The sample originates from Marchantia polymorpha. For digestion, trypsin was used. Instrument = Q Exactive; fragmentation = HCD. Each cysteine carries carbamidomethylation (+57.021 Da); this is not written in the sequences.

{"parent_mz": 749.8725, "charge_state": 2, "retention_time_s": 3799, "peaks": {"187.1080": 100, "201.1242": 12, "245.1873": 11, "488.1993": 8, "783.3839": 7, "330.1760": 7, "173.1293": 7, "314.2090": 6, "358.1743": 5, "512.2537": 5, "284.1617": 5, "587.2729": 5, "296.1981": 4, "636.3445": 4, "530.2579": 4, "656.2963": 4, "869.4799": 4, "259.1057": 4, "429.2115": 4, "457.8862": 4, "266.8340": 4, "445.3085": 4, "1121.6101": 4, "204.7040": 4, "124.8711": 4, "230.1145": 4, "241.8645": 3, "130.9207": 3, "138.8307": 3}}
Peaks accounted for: 187.1080 (y2+), 259.1057 (b3+), 358.1743 (b4+), 429.2115 (b5+), 530.2579 (b6+), 656.2963 (y7-H2O+), 512.2537 (b6-H2O+), 330.1760 (a4+), 230.1145 (internal AAS), 296.1981 (internal PVV)
Putative peptide: GSNVATPVVAASEEPA, 0.90
PTMs: none | Formula: C63H103N17O25 | Monoisotopic mass: 1497.7311 Da | Precursor mass error: -0.4 ppm | Bonds covered: 5 of 15 | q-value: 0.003 | Neutral mass: 1497.730 Da